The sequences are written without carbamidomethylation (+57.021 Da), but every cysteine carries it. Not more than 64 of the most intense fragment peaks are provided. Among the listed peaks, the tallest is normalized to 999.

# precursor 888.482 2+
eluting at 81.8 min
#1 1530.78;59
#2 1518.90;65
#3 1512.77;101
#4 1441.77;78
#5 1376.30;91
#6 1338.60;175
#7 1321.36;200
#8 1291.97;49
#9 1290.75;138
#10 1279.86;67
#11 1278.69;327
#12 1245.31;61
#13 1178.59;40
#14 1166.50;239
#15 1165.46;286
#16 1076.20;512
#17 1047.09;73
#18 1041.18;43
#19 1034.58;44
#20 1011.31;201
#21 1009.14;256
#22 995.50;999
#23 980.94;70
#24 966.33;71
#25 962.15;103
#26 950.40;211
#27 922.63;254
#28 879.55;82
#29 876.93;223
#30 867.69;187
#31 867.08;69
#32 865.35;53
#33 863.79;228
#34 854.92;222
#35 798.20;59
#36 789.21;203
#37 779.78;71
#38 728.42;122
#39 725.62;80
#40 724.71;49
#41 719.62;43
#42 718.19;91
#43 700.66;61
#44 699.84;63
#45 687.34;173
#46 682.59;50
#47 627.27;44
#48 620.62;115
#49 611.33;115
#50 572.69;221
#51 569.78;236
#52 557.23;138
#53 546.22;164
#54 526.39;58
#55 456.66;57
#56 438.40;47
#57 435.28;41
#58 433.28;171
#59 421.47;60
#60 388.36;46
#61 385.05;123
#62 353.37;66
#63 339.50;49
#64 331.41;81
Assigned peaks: y10^2+ 526.39, y12 +GG 1165.46, y13 +I 1278.69, b6 611.33, b8 +GG 725.62, b16 1530.78, y10-NH3 1034.58, b15-H2O 1441.77, b16-H2O 1512.77, p-H2O^2+ 879.55, y12 isotope 1166.50, y13 isotope 1279.86
Peptide call: VDALVIGGGMANTFIAAR
Probability correct: 0.90
Next best: n/a
Mods: none
Molecular formula: C78H130N22O23S
Cleavages seen: 4 of 17
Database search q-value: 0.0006
From protein: Phosphoglycerate kinase (pgk, B5ZPA0)
Precursor neutral mass: 1774.949 Da

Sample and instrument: Bacteroid proteomes of near isogenic Rhizobium leguminosarum strains were compared between pea nodules (bv. viciae A34) and common bean nodules (bv. phaseoli 4292). Absolute protein abundance was measured with a Hi3 spike-in standard, using three biological replicates each run three times. Sample conditions: material: root nodule bacteroids. enzyme=trypsin. Fragment spectra were generated by CID and measured on LTQ Orbitrap. Expect fragment mass errors of up to 0.5 m/z.